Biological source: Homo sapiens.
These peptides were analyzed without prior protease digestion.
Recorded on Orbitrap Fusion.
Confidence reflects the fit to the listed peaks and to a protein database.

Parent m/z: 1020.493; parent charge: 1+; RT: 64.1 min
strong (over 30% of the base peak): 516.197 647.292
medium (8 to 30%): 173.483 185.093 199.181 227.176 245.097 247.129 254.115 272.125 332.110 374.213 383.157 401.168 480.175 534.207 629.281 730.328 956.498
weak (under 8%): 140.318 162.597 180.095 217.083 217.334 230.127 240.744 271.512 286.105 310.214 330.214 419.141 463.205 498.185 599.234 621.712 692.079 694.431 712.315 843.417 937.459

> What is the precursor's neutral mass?
The expression (m/z − 1.00728) × 1 evaluates to 1019.486 Da.

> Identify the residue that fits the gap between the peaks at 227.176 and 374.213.
The peaks are 147.037 apart, matching methionine (M) with oxidation with residue mass 147.035.

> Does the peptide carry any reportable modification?
Yes, list oxidation on M3.

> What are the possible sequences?
* LLM(+15.99)PSSEDL, secure, 98%

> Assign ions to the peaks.
- 247.129: y2 +DL
- 463.205: y4 +SE
- 647.292: y6 +PS
- 227.176: b2 +LL
- 374.213: b3 +M(+15.99)
- 629.281: y6-H2O
- 730.328: y7-CH4SO
- 843.417: y8-CH4SO
- 310.214: b3-CH4SO
- 199.181: a2
- 956.498: p-CH4SO
- 254.115: PSS-H2O internal
- 272.125: PSS internal
- 332.110: SED internal
- 401.168: PSSE internal
- 419.141: SSED internal
- 516.197: PSSED internal